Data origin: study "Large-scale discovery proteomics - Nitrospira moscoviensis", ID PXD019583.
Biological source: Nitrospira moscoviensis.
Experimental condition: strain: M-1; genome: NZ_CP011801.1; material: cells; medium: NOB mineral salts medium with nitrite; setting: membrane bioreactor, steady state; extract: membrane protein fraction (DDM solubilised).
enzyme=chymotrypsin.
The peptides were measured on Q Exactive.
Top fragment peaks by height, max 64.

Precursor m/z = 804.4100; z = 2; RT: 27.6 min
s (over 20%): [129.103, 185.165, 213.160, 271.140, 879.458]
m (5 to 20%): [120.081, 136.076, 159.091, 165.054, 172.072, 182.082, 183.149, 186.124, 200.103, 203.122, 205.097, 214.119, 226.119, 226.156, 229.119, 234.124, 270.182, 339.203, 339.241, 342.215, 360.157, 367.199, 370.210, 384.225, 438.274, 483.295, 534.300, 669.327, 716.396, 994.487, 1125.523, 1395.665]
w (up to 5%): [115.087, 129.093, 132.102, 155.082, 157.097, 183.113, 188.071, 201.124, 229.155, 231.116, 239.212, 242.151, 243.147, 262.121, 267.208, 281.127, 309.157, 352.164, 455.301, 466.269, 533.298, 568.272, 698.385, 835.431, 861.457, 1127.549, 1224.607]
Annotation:
182.082 y1
568.272 y4
669.327 y5
879.458 y7
994.487 y8
1125.523 y9
1224.607 y10
1395.665 y12
213.160 b2
270.182 b3
384.225 b4
483.295 b5
861.457 y7-H2O
367.199 b4-NH3
466.269 b5-NH3
185.165 a2
455.301 a5
129.103 int VG-CO
157.097 int VG
172.072 int GN
186.124 int NV-CO
203.122 int VM-CO
214.119 int NV
231.116 int VM
271.140 int VGN
370.210 int VGNV
698.385 int PITRET
136.076 Imm-Y
Sequence: LVGNVMDPITRETY
Confidence: 0.99
Mods: none
Molecular formula: C70H114N18O23S
Calculated monoisotopic mass: 1606.8025 Da
Mass error: +1.8 ppm
Share of listed intensity explained: 69%
Protein: Glutamine synthetase (glnA, A0A0K2G9R8)
Organism: Nitrospira moscoviensis
Measured neutral mass: 1606.805 Da
Order not shown by the fragments: L1-V2, P8-I9, R11-T13